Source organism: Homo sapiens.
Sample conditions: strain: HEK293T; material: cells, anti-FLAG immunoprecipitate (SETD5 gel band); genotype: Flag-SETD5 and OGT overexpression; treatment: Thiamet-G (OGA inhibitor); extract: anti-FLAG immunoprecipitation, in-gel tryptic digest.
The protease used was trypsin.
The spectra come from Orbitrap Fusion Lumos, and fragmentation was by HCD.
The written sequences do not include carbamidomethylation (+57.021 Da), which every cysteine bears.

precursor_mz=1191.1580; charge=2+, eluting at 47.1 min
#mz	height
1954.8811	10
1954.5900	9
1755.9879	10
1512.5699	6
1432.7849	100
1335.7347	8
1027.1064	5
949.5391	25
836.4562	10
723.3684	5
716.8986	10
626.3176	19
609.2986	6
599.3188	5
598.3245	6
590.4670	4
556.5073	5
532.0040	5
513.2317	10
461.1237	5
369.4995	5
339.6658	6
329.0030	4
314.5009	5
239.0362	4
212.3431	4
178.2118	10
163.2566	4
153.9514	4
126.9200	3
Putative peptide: PNATELPLLPPPPSLPTIGAETR (fairly high, 90%)
PTMs: none | Theoretical neutral mass: 2380.3002 Da | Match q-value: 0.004 | Protein match: Histone-lysine N-methyltransferase SETD5 (SETD5, Q9C0A6) | Location: 418-440 | Termini: one end was not made by the enzyme | Order not fixed by the main ion series: P1-E5, P11-R23
Ion assignments: 1335.7347 y13; 1432.7849 y14; 716.8986 y14²⁺; 1755.9879 y17; 513.2317 b5; 626.3176 b6; 723.3684 b7; 836.4562 b8; 949.5391 b9; 609.2986 b6-NH3; 598.3245 a6